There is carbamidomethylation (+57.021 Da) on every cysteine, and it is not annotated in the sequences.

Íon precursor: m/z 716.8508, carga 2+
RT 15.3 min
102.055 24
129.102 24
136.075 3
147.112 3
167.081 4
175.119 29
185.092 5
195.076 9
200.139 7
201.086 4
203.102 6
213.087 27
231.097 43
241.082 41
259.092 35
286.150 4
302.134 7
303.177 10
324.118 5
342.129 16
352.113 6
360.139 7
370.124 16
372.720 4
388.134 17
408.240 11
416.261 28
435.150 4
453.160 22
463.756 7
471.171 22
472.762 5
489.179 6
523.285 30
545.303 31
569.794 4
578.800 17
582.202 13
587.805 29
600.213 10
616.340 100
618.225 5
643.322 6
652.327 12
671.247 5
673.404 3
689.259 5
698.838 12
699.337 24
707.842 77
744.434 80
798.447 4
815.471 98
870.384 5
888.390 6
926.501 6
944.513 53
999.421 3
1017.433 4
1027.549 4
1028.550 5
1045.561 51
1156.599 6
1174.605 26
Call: EEETEAKAELQR
Match confidence: very strong
Alternatives: none
Modified residues: none
Chemical formula: C58H97N17O25
Error: +2.0 ppm
Bond coverage: 11 of 11
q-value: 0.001
Specificity: one end was not made by the enzyme
Marked peaks: 102.055 [a1]; 175.119 [y1]; 200.139 [internal AK]; 201.086 [internal EA]; 231.097 [a2]; 241.082 [b2-H2O]; 259.092 [b2]; 286.150 [y2-NH3]; 302.134 [internal TEA]; 303.177 [y2]; 360.139 [a3]; 370.124 [b3-H2O]; 372.720 [y6++]; 388.134 [b3]; 408.240 [y7++]; 416.261 [y3]; 463.756 [y8-H2O++]; 471.171 [b4-H2O]; 472.762 [y8++]; 489.179 [b4]; 523.285 [y9++]; 545.303 [y4]; 578.800 [y10-H2O++]; 587.805 [y10++]; 600.213 [b5-H2O]; 616.340 [y5]; 618.225 [b5]; 643.322 [y11-H2O++]; 652.327 [y11++]; 671.247 [b6-H2O]; 689.259 [b6]; 707.842 [precursor-H2O++]; 744.434 [y6]; 798.447 [y7-NH3]; 815.471 [y7]; 870.384 [b8-H2O]; 888.390 [b8]; 926.501 [y8-H2O]; 944.513 [y8]; 999.421 [b9-H2O]; 1017.433 [b9]; 1027.549 [y9-H2O]; 1045.561 [y9]; 1156.599 [y10-H2O]; 1174.605 [y10]

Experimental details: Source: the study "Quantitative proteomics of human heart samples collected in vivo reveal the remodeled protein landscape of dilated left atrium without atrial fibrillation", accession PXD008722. organism=Homo sapiens. Sample conditions: material: right atrium biopsy; clinical group: mitral valve regurgitation; fraction: 4. Digestion protease: trypsin. Peptides were fragmented with HCD and the spectra were recorded on Q Exactive.